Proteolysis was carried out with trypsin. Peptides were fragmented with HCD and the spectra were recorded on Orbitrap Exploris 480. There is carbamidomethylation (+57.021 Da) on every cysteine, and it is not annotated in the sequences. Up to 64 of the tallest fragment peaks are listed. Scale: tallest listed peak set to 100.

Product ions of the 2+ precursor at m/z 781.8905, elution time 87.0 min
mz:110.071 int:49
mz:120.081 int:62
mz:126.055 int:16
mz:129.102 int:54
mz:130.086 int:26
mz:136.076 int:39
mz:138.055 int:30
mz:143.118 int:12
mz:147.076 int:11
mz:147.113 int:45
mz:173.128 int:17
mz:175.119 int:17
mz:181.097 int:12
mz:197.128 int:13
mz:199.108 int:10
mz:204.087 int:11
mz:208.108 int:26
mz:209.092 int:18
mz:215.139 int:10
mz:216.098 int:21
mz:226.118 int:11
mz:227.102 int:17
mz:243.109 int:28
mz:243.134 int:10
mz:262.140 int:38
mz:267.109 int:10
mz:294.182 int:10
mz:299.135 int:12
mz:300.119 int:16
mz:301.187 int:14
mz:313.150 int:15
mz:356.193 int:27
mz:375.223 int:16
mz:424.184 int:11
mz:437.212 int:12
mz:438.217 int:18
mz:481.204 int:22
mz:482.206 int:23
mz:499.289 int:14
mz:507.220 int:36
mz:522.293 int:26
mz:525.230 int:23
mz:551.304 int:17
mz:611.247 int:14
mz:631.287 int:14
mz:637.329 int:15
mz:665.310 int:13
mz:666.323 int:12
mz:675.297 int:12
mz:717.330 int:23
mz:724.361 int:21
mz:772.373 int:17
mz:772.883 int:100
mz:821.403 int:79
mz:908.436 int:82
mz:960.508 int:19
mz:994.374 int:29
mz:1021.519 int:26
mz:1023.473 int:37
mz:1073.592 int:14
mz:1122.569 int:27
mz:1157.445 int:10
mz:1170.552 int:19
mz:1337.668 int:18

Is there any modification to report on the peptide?
No.

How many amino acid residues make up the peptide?
14 residues in total.

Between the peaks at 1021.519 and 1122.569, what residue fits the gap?
Gap of 101.050 observed, consistent with residue mass 101.048 for threonine (T).

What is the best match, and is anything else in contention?
1. QPSQTLSPSDFLDK (high)

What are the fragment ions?
120.081 F immonium
129.102 y1-H2O
130.086 y1-NH3
147.113 y1
197.128 TL-H2O internal
208.108 b2-H2O
209.092 b2-NH3
215.139 TL internal
216.098 SQ internal
226.118 b2
262.140 y2
300.119 PSD internal
313.150 b3
375.223 y3
424.184 b4-NH3
522.293 y4
525.230 b5-NH3
675.297 PSDFLD internal
772.883 p-H2O^2
821.403 y7
908.436 y8
1021.519 y9
1023.473 b10-H2O
1122.569 y10
1170.552 b11-H2O
1337.668 y12

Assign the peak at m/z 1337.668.
m/z 1337.668, ion y12, the last 12 residues (SQTLSPSDFLDK), charge 1+.

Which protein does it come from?
Glycine receptor alpha 2 (GLRA2, G5E5K0), residues 37 to 50.